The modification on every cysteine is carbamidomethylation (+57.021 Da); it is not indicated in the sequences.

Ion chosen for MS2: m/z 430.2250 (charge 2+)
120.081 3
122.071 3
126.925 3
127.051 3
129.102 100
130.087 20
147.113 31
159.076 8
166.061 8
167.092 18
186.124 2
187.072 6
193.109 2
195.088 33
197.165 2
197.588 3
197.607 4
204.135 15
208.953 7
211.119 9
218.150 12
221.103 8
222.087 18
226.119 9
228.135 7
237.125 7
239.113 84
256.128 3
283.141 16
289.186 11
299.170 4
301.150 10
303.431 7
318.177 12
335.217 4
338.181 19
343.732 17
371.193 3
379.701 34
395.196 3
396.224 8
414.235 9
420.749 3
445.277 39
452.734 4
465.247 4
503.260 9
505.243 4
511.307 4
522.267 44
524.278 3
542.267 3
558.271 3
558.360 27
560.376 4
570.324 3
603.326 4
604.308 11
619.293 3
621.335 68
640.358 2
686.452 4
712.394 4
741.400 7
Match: THVGFNGK [0.99]
Matched intensity: 57%; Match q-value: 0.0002; Neutral mass: 858.435 Da; Residues the ladder does not order: none
What each peak is: 129.102: y1-H2O, 239.113: b2, 621.335: y6, 522.267: y5, 379.701: y7++, 147.113: y1, 130.087: y1-NH3, 338.181: b3, 204.135: y2, 318.177: y3, 604.308: y6-NH3, 301.150: y3-NH3, 211.119: a2, 221.103: b2-H2O, 505.243: y5-NH3, 465.247: y4, 120.081: immonium F, 542.267: b5, 186.124: y2-H2O

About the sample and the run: The sample was sourced from Stylophora pistillata. The sample: material: whole body tissue; treatment: seawater pCO2 ~940 ppm; time: 62 days; medium: seawater at 28 C; method: Q Exactive HF, label-free. Digested with trypsin. Fragmentation technique: HCD.